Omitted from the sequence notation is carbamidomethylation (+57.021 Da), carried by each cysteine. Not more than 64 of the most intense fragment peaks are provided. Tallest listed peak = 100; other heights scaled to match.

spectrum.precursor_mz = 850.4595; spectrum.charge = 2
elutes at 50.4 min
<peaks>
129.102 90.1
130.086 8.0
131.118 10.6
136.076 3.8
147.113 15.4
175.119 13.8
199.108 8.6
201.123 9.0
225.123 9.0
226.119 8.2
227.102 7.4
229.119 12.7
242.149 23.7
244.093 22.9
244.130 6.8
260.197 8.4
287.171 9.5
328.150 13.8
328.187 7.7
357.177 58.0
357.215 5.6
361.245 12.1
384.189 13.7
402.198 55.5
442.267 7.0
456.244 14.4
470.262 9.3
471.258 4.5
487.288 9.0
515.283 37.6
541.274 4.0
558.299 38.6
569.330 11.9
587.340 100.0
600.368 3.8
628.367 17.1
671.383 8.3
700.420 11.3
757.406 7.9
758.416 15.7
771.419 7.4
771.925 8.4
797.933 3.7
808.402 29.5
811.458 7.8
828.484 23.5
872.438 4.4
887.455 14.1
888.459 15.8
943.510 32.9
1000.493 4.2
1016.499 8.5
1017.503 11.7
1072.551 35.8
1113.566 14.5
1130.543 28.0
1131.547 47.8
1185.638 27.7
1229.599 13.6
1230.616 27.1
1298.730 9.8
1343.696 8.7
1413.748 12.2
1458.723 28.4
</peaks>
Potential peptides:
- SAKDIIEN(+0.98)QIPETLK - 99%
Modified residues: deamidation on N8; Intensity explained: 65%; Bonds covered: 12 of 14; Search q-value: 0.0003; From protein: SCP-2 sterol transfer family protein (MXAN_2963, Q1D851); Taxon: Myxococcus xanthus; Residues whose order the peaks leave open: S1-A2, P11-E12
Annotated peaks:
ion	m/z
y1-H2O+	129.102
y1-NH3+	130.086
y1+	147.113
int(PE-CO)	199.108
int(DI-CO)	201.123
int(PE)	227.102
int(DI)	229.119
int(QI)	242.149
int(N(+0.98)Q)	244.093
int(KD)	244.130
y2+	260.197
b3+	287.171
int(PET)	328.150
int(N(+0.98)QI)	357.177
int(KDI)	357.215
y3+	361.245
b4-H2O+	384.189
b4+	402.198
a5+	487.288
b5+	515.283
y5-H2O+	569.330
y5+	587.340
a6+	600.368
b6+	628.367
y6+	700.420
b7+	757.406
y13++	771.419
y13++ M+1	771.925
y14-H2O++	797.933
y7-NH3+	811.458
y7+	828.484
b8+	872.438
y8+	943.510
b9+	1000.493
y9+	1072.551
y10+	1185.638
y11+	1298.730
y12+	1413.748

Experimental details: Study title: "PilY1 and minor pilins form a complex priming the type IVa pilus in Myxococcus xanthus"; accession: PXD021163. The biological source of the sample is Myxococcus xanthus DK 1622. Experimental condition: strain: DK1622 derivative. Enzymatic digestion was performed using trypsin. Which instrument? Q Exactive.